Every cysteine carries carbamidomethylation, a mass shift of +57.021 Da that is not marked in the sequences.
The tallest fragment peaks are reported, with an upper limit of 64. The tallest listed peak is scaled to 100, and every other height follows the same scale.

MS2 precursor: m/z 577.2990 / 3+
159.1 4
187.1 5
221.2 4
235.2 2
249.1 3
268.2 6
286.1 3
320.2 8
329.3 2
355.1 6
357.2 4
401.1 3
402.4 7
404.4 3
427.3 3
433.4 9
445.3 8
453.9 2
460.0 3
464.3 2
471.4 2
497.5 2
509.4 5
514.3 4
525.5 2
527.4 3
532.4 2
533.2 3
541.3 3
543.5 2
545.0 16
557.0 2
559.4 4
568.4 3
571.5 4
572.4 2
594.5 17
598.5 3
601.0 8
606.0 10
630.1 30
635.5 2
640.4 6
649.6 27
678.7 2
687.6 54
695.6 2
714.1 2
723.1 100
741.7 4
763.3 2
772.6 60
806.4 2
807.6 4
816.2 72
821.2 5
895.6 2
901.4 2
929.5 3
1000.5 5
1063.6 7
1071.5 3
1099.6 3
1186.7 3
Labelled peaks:
| m/z | ion |
|---|---|
| 445.3 | y5 |
| 402.4 | y8 2+ +RSD |
| 460.0 | y9 2+ +D |
| 545.0 | y11 2+ +AV |
| 594.5 | y12 2+ +V |
| 630.1 | y13 2+ +A |
| 687.6 | y14 2+ +D |
| 723.1 | y15 2+ +A |
| 772.6 | y16 2+ +V |
| 816.2 | y17 2+ +S |
| 187.1 | b2 +VS |
| 286.1 | b3 +V |
| 357.2 | b4 +A |
| 427.3 | y5-H2O |
| 268.2 | b3-H2O |
| 159.1 | a2 |
Sequence: VSVADAVAVDRSDGGVGR
Reliability: high, 98%
Molecular formula: C70H120N24O27
Calculated monoisotopic mass: 1728.8755 Da
Bond coverage: 10 of 17
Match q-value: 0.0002
Stretches of unproven order: A8-V9, R11-D13, G14-R18

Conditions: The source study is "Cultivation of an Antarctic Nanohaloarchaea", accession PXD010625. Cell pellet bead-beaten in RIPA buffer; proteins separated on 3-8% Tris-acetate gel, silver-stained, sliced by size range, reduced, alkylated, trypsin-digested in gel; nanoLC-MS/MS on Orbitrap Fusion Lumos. Enzymatic digestion was performed using trypsin. The data come from Orbitrap Fusion Lumos. Fragment tolerance: 0.5 m/z.